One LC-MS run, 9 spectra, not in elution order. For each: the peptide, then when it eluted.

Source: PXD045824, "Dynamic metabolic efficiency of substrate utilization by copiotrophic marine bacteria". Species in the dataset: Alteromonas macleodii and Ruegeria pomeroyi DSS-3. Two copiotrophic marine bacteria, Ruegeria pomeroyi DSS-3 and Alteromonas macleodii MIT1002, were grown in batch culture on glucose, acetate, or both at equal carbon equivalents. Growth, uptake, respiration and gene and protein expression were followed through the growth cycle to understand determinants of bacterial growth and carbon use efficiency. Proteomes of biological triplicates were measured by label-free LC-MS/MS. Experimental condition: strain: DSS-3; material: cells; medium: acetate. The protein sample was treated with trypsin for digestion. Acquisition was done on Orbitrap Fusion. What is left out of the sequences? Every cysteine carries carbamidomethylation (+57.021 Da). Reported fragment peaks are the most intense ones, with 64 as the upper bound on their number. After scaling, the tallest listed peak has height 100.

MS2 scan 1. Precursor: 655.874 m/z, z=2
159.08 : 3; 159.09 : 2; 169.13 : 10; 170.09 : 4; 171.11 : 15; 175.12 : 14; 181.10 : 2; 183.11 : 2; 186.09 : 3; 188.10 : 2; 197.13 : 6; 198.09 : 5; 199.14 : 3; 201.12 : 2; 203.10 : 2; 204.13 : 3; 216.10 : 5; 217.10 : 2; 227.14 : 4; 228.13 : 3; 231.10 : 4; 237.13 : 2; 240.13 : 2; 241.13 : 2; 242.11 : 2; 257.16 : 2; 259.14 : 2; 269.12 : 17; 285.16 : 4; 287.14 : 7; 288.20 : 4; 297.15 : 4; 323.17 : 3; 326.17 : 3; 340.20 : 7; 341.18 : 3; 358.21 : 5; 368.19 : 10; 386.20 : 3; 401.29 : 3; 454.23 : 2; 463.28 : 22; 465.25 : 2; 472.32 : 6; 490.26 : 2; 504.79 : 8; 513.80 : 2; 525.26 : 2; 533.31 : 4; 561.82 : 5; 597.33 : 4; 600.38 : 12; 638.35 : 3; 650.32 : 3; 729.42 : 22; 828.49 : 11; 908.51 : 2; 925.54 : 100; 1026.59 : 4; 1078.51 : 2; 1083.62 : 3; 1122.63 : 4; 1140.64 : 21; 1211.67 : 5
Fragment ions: 925.54 y8; 729.42 y6; 463.28 y8(2+); 1140.64 y11; 171.11 b2; 175.12 y1; 600.38 y5; 828.49 y7; 169.13 internal PV-CO; 368.19 b5-H2O; 504.79 y9-H2O(2+); 287.14 internal AGGT; 472.32 y4; 197.13 internal PV; 216.10 internal GGT; 198.09 internal GGT-H2O; 358.21 a5; 1211.67 y12; 561.82 y11-H2O(2+); 1026.59 y9; 1122.63 y11-H2O; 597.33 y12-H2O(2+); 533.31 y10-H2O(2+); 285.16 b4; 288.20 y2; 1083.62 y10; 326.17 internal PVE; 386.20 b5; 638.35 internal PVEQAL; 228.13 b3; 186.09 internal AGG; 401.29 y3; 159.08 internal GT; 525.26 internal PVEQA; 454.23 internal PVEQ; 908.51 y8-NH3; 257.16 a4; 513.80 y9(2+); 465.25 b6-H2O
Suggested sequence: VAGGTPVEQALIR [0.99]
Retention time: 78.2 min

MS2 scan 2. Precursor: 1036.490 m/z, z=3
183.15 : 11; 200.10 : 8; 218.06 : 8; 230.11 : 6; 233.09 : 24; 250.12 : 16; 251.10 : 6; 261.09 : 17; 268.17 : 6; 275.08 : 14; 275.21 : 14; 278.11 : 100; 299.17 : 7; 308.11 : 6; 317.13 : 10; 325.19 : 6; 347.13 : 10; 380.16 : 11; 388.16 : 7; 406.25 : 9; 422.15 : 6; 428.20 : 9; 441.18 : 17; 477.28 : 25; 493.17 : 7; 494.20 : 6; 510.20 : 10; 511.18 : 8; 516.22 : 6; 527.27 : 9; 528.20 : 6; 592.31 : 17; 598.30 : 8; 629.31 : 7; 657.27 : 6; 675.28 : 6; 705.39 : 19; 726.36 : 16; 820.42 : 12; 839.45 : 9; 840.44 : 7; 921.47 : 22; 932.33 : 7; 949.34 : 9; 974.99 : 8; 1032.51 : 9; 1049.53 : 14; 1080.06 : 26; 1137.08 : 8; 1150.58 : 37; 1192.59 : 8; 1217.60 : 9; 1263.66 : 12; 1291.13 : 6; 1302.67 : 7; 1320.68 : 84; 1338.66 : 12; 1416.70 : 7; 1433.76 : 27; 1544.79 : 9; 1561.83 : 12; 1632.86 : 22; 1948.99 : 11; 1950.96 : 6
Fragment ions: 278.11 b2; 1320.68 y12; 1150.58 y10; 1433.76 y13; 1080.06 y20(2+); 477.28 y4; 233.09 internal YS-H2O; 921.47 y8; 1632.86 y15; 705.39 y6; 261.09 b2-NH3; 592.31 y5; 441.18 b3; 250.12 a2; 275.21 y2; 275.08 internal CN; 1049.53 y9; 820.42 y7; 1263.66 y11; 1561.83 y14; 1948.99 y18; 317.13 internal GCV; 510.20 b4-H2O; 1544.79 y14-NH3; 527.27 internal PIGCV; 1032.51 y9-NH3; 428.20 internal PIGC; 949.34 b7; 406.25 y3; 974.99 y18(2+); 1137.08 y21(2+); 218.06 internal GC; 511.18 b4-NH3; 598.30 internal PIGCVA; 200.10 internal AQ; 1302.67 y12-H2O; 299.17 internal VAQ; 388.16 internal GCVA; 932.33 b7-NH3; 268.17 internal PIG; 675.28 b5; 325.19 internal NPI; 230.11 internal TQ; 251.10 internal YS; 422.15 internal FCN; 308.11 internal FC; 657.27 b5-H2O
Suggested sequence: YNYSFCNPIGCVAQIGLTQTDIDAMKK [0.99]
Retention time: 124.2 min

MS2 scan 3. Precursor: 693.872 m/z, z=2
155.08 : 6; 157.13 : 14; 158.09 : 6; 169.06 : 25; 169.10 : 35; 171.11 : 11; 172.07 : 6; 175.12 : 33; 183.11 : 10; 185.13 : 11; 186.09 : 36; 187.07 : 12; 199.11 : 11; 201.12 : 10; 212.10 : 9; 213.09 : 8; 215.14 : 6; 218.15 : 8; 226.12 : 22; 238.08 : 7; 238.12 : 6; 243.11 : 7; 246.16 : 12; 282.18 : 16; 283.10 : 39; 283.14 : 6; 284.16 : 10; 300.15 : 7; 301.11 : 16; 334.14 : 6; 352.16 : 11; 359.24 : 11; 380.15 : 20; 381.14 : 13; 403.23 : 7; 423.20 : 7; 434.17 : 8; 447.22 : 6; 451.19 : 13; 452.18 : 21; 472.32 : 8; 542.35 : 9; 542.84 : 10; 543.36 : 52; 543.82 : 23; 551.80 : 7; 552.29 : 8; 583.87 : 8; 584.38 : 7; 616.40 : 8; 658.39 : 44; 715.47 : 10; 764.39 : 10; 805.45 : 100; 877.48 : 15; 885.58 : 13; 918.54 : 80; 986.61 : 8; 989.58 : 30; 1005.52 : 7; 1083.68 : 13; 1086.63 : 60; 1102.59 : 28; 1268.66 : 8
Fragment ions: 805.45 y7; 918.54 y8; 1086.63 y10; 543.36 y5; 658.39 y6; 283.10 b3-H2O; 169.10 internal PA; 175.12 y1; 989.58 y9; 169.06 b2-H2O; 543.82 y10(2+); 452.18 b5-NH3; 380.15 b4-H2O; 282.18 internal PAL; 301.11 b3; 157.13 internal AL-CO; 451.19 b5-H2O; 381.14 b4-NH3; 246.16 y2; 187.07 b2; 185.13 internal AL; 359.24 y3; 212.10 internal NP; 472.32 y4; 300.15 internal DAL; 403.23 y7(2+); 447.22 internal ALFD; 172.07 internal GN; 158.09 y1-NH3; 334.14 internal FDA; 283.14 internal NPA
Suggested sequence: EGNPALFDALIAR [0.99]
Retention time: 111.9 min

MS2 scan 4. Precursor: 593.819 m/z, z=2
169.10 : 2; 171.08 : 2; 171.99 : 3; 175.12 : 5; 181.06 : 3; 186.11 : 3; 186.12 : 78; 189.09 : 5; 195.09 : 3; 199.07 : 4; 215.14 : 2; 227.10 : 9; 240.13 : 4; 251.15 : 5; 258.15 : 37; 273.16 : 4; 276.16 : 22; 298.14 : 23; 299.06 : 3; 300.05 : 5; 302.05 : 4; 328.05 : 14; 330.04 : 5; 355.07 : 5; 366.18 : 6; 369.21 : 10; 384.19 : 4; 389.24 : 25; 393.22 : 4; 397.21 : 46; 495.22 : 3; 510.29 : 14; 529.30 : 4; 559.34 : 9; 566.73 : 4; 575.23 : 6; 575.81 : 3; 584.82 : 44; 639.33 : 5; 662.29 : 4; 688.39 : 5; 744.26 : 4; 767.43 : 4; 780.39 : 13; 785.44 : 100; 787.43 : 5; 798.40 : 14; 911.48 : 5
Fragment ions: 785.44 y7; 186.12 internal GK; 397.21 internal PEAV; 584.82 p-H2O(2+); 258.15 y2-H2O; 389.24 y3; 298.14 internal PEA; 276.16 y2; 798.40 b8; 510.29 internal PEAVI; 780.39 b8-H2O; 227.10 internal PE; 559.34 y5; 639.33 internal PEAVIE; 688.39 y6; 189.09 a2; 911.48 b9; 529.30 y10(2+); 393.22 y7(2+); 767.43 y7-H2O; 273.16 internal SGK; 199.07 b2-H2O; 384.19 b4-H2O
Suggested sequence: ESGKPEAVIEK [0.99]
Retention time: 38.4 min

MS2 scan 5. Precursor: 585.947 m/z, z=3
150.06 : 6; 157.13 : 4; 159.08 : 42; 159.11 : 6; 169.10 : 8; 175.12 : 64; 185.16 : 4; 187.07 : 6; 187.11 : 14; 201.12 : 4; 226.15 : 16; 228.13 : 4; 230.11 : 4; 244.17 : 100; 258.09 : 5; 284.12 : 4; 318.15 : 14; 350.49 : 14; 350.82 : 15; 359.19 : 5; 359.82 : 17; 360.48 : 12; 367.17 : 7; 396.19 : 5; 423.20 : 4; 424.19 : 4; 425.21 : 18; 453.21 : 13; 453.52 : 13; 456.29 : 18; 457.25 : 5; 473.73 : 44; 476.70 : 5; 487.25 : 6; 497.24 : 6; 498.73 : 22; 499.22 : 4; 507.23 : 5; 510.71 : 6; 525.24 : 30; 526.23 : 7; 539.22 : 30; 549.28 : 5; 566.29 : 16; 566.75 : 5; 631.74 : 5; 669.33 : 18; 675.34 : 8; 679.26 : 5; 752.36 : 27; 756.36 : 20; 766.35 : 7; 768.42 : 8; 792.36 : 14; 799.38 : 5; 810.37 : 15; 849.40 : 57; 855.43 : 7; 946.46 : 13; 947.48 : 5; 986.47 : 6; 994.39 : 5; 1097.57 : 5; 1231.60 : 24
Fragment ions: 175.12 y1; 849.40 y7; 473.73 y8(2+); 159.08 b2; 525.24 b6; 752.36 y6; 1231.60 y11; 425.21 y7(2+); 566.29 y4; 810.37 b9; 792.36 b9-H2O; 453.21 y3; 946.46 y8; 367.17 internal SAAH; 187.07 internal GE; 986.47 b11-H2O; 497.24 a6; 799.38 y15(2+); 507.23 b6-H2O; 423.20 internal HPST; 230.11 internal SAA; 284.12 internal PGE
Suggested sequence: TGSAAHPSTPPGEIYDR [0.99]
Retention time: 52.4 min

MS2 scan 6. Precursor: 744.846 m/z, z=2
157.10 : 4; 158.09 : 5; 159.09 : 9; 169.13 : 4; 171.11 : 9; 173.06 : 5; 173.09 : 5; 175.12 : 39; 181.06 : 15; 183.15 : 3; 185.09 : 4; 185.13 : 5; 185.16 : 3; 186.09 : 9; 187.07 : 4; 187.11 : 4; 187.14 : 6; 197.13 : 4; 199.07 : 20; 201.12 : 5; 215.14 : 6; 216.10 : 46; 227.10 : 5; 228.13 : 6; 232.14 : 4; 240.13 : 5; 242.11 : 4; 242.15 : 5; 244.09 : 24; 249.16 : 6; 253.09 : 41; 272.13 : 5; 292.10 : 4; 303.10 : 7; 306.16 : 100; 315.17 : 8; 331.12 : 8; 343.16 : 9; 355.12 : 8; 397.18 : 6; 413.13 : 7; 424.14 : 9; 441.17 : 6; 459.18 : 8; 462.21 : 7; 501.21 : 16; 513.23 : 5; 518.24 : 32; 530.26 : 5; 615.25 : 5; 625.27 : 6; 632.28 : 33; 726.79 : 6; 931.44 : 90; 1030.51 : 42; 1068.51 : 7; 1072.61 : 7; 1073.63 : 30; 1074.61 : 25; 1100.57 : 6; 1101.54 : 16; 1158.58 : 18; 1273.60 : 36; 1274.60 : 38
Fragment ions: 306.16 y2; 931.44 y7; 216.10 b2; 1030.51 y8; 175.12 y1; 1274.60 y11 isotope; 1273.60 y11; 632.28 y5; 518.24 y4; 244.09 internal QD; 199.07 b2-NH3; 1158.58 y10; 1101.54 y9; 501.21 y4-NH3; 343.16 internal DGAV; 171.11 internal AV; 159.09 imm W; 331.12 b3; 459.18 b5; 1068.51 b10; 441.17 b5-H2O; 228.13 internal LN; 615.25 y5-NH3; 158.09 y1-NH3; 173.06 internal DG
Suggested sequence: SQDGAVWLNPDMR [0.99]
Retention time: 90.2 min

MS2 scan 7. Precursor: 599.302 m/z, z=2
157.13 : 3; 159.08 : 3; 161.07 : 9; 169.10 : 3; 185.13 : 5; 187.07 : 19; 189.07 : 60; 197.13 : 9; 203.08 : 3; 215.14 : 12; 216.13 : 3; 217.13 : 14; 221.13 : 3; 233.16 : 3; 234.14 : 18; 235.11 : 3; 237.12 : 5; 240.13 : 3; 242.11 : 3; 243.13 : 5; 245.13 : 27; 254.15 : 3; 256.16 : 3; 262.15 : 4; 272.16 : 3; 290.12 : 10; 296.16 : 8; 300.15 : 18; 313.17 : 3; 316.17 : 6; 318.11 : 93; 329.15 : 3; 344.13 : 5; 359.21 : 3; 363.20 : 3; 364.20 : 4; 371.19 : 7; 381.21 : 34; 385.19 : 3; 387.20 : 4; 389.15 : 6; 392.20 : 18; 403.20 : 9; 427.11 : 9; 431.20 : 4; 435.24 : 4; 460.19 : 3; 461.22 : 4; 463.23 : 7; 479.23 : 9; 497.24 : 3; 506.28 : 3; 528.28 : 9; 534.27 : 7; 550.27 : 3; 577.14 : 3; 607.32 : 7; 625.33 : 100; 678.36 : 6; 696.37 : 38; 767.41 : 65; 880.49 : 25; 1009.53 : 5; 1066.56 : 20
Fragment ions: 625.33 y5; 318.11 b3; 767.41 y7; 189.07 b2; 696.37 y6; 381.21 y3; 245.13 internal PF; 880.49 y8; 1066.56 y10; 187.07 internal GE; 392.20 internal PFF; 234.14 y2; 300.15 internal GEI; 217.13 internal PF-CO; 215.14 internal EI-CO; 290.12 a3; 403.20 a4; 161.07 a2; 479.23 internal PFFS; 528.28 y4; 607.32 y5-H2O; 371.19 internal GEIA; 463.23 internal APFF; 316.17 internal APF; 678.36 y6-H2O; 243.13 internal EI; 185.13 internal IA; 1009.53 y9; 387.20 internal AAPF; 431.20 b4; 363.20 y3-H2O; 240.13 internal AAP; 157.13 internal IA-CO; 216.13 y2-H2O; 169.10 internal AP; 313.17 y5(2+); 256.16 internal IAA; 159.08 internal GE-CO; 235.11 internal FS
Suggested sequence: MGEIAAPFFSK [0.99]
Retention time: 101.7 min

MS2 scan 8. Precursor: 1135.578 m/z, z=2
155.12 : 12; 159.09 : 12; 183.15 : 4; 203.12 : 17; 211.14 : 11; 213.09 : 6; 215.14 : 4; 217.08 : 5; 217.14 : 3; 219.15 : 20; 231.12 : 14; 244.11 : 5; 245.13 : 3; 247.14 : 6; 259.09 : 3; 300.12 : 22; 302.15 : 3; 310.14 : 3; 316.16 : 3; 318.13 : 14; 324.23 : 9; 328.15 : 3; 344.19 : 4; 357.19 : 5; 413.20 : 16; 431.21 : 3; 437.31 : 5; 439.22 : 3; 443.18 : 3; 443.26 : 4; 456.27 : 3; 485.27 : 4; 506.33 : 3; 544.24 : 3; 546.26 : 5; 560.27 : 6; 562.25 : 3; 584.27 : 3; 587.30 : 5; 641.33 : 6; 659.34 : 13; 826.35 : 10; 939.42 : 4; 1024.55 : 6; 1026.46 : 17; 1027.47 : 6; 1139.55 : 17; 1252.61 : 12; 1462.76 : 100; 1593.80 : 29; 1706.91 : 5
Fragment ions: 1462.76 y12; 1593.80 y13; 300.12 internal SET-H2O; 219.15 a2; 1026.46 y8; 1139.55 y9; 318.13 internal SET; 659.34 b6-H2O; 1252.61 y10; 211.14 internal PL; 826.35 y6; 324.23 internal PLI; 247.14 b2; 1706.91 y14; 546.26 b5-H2O; 217.08 internal SE; 437.31 internal PLIL; 939.42 y7; 215.14 internal TL; 183.15 internal PL-CO; 439.22 y3; 245.13 internal LM; 217.14 internal LM-CO; 431.21 internal SETL; 316.16 b3-H2O; 259.09 internal EE
Suggested sequence: FVSETLMPLILSLEEEYEK [0.99]
Retention time: 146.2 min

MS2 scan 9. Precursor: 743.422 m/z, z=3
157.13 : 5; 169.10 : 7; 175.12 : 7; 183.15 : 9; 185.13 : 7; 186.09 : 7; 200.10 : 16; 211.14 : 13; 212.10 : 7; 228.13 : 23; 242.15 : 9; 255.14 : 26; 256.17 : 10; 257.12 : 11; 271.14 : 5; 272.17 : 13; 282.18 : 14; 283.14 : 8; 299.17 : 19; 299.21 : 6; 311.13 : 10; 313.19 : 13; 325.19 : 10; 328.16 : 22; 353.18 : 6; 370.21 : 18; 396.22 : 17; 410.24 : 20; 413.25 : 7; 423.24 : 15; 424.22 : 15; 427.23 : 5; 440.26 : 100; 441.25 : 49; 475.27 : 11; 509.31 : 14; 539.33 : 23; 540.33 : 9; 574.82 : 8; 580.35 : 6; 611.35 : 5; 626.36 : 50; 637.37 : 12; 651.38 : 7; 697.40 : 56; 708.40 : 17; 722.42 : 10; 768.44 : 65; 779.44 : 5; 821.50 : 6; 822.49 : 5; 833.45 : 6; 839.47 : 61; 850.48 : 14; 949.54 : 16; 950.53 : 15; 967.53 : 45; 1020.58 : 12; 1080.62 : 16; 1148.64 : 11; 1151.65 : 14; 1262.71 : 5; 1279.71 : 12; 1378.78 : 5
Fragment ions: 440.26 y4; 768.44 y8; 839.47 y9; 697.40 y7; 626.36 y6; 441.25 b5; 967.53 y10; 255.14 y2-NH3; 539.33 y5; 228.13 internal LN; 410.24 internal PLAQ; 299.17 internal ALN; 370.21 b4; 396.22 internal LNAP; 200.10 internal AQ; 1080.62 y11; 949.54 b10; 424.22 b5-NH3; 423.24 b5-H2O; 1151.65 y12; 509.31 internal PLAQV; 850.48 b9; 282.18 internal APL; 272.17 y2; 211.14 internal PL; 313.19 internal LAQ; 637.37 internal PLAQVQ; 1279.71 y13; 1148.64 b12; 256.17 b3; 722.42 b8; 242.15 internal LQ; 183.15 internal PL-CO; 283.14 internal NAP; 651.38 b7; 169.10 internal AP; 413.25 a5; 175.12 y1; 185.13 internal AL; 186.09 internal NA; 353.18 b4-NH3; 833.45 b9-NH3; 157.13 internal AL-CO; 1378.78 y14; 271.14 internal QAA; 427.23 internal AQVQ
Suggested sequence: AALNAPLAQVQALQAAASVPAPR [0.99]
Retention time: 114.7 min